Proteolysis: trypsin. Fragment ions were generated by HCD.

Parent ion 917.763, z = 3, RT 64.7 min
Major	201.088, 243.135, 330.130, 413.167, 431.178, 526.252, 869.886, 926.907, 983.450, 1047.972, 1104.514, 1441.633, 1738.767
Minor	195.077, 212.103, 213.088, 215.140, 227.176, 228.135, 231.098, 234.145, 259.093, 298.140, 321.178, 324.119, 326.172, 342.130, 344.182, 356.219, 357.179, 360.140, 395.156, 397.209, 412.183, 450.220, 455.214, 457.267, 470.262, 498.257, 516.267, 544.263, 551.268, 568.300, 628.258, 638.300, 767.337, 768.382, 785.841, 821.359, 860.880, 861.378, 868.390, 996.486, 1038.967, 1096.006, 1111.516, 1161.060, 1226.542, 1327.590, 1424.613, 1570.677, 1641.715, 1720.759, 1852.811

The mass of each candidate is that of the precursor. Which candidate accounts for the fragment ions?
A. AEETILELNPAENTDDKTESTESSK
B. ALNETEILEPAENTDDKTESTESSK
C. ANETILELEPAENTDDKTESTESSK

Option: A; peptide: AEETILELNPAENTDDKTESTESSK.

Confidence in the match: 99%
Fragment ions:
mz,ion
201.09,b2
212.10,NP internal
213.09,ET-H2O internal
215.14,TI internal
227.18,IL internal
228.14,LN internal
231.10,ET internal
234.15,y2
243.14,LE internal
259.09,EE internal
298.14,PAE internal
321.18,y3
326.17,ETI-H2O internal
330.13,b3
342.13,EET-H2O internal
344.18,ETI internal
356.22,ILE internal
357.18,ELN internal
360.14,EET internal
412.18,NPAE internal
413.17,b4-H2O
431.18,b4
450.22,y4
457.27,ETIL internal
470.26,LELN internal
516.27,a5
526.25,b5-H2O
544.26,b5
551.27,y5
628.26,PAENTD internal
638.30,y6
767.34,y7
768.38,b7-H2O
785.84,y14++
821.36,y15++
860.88,y16-H2O++
861.38,y16-NH3++
868.39,y8
869.89,y16++
926.91,y17++
983.45,y18++
996.49,y9
1038.97,y19-H2O++
1047.97,y19++
1096.01,y20-NH3++
1104.51,y20++
1111.52,y10
1161.06,y21++
1226.54,y11
1327.59,y12
1424.61,y13-NH3
1441.63,y13
1570.68,y14
1641.72,y15
1720.76,y16-H2O
1738.77,y16
1852.81,y17